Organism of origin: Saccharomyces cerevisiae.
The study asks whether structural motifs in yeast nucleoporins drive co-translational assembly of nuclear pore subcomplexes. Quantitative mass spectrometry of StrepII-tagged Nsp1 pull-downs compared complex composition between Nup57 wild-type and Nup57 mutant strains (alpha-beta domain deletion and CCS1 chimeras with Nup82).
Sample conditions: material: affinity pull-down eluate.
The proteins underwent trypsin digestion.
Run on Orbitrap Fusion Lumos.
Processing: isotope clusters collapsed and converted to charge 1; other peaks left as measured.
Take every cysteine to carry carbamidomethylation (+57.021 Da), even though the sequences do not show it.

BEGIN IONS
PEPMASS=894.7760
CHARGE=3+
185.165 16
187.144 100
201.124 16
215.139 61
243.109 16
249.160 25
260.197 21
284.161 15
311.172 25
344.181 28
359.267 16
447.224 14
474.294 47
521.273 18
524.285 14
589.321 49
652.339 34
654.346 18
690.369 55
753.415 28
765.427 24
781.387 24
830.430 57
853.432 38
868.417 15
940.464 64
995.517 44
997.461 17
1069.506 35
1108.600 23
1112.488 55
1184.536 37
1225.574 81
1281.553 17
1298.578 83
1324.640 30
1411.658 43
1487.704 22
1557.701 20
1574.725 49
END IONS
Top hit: TIEPVNVNQIYINDESYTN(+0.98)DVLK (prob. 99%)
Chemical formula: C118H184N28O43
Matched intensity: 69%
Bond coverage: 17 of 22
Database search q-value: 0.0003
Precursor neutral mass: 2681.306 Da
Explained peaks:
m/z 187.144: a2
m/z 215.139: b2
m/z 243.109: internal-NQ
m/z 260.197: y2
m/z 311.172: internal-PVN
m/z 344.181: b3
m/z 359.267: y3
m/z 474.294: y4
m/z 524.285: internal-PVNVN
m/z 589.321: y5
m/z 652.339: internal-PVNVNQ
m/z 654.346: b6
m/z 690.369: y6
m/z 753.415: b7
m/z 853.432: y7
m/z 940.464: y8
m/z 995.517: b9
m/z 1069.506: y9
m/z 1108.600: b10
m/z 1184.536: y10
m/z 1281.553: y11-NH3
m/z 1298.578: y11
m/z 1411.658: y12
m/z 1557.701: y13-NH3
m/z 1574.725: y13